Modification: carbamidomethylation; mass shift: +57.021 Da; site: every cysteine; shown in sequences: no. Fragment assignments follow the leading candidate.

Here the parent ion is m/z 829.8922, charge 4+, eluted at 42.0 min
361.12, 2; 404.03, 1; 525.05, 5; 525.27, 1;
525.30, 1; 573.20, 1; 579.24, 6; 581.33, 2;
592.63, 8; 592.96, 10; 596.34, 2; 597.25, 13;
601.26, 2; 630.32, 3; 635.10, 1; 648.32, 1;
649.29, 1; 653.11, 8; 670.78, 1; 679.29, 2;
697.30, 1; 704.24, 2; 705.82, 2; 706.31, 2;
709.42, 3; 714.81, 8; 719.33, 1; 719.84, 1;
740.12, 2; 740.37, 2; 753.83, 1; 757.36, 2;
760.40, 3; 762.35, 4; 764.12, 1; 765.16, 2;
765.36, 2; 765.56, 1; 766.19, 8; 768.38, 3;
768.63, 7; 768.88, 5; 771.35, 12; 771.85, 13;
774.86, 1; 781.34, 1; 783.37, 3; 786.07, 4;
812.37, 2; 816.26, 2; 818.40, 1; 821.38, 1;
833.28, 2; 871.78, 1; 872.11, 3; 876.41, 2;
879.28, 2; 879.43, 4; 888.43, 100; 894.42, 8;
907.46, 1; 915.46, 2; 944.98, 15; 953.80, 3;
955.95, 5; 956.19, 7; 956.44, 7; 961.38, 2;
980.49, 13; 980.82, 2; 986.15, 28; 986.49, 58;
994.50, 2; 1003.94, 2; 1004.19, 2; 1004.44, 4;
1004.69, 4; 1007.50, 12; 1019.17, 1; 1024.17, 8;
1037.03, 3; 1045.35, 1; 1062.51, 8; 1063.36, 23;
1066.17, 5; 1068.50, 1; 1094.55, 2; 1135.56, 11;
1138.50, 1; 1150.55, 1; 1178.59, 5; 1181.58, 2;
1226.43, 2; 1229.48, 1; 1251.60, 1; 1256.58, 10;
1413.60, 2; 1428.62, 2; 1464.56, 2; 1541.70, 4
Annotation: 888.43 = y(15)++; 986.49 = y(26)+++ M+1; 986.15 = y(26)+++; 944.98 = y(16)++; 771.85 = b(14)++ M+1; 980.49 = y(17)++; 771.35 = b(14)++; 592.96 = y(15)+++ M+1; 1024.17 = y(27)+++; 1062.51 = y(28)+++; 714.81 = b(13)++; 592.63 = y(15)+++; 768.63 = y(27)++++ M+1; 768.88 = y(27)++++ M+2; 1178.59 = y(21)++; 762.35 = b(14)-H2O++; 1541.70 = b(14); 786.07 = y(21)+++; 879.43 = y(15)-H2O++; 630.32 = y(16)+++; 760.40 = y(6); 768.38 = y(27)++++; 783.37 = y(13)++; 872.11 = y(23)+++ M+1; 1037.03 = y(18)++; 953.80 = y(25)+++; 1428.62 = b(13); 961.38 = b(8); 833.28 = b(7); 915.46 = y(24)+++; 679.29 = b(12)++; 994.50 = y(8); 361.12 = b(3); 1094.55 = y(19)++; 601.26 = internal PDMEK; 816.26 = b(7)-NH3; 581.33 = internal PADLAL; 704.24 = b(6); 719.84 = y(12)++ M+1; 719.33 = y(12)++; 774.86 = y(13)-NH3++; 907.46 = y(7); 1251.60 = y(10); 670.78 = b(12)-NH3++; 871.78 = y(23)+++; 525.27 = internal PLQAD; 573.20 = b(5)
Proposed sequence: MDNPDMEKPADLALPLQADEQSFTFDHLK, confident, 99%
PTMs: none
Molecular formula: C145H222N36O49S2
Calculated mass: 3315.5428 Da
Share of listed intensity explained: 65%

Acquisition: Species sampled: Staphylococcus aureus. Conditions of this sample: strain: USA300 JE2; material: cells; medium: tryptic soy agar with 100 mM MgCl2; time: 24 h growth; extract: streptavidin enrichment of probe-labelled proteins. The sample was digested using trypsin. Instrument: LTQ Orbitrap; fragmentation: CID.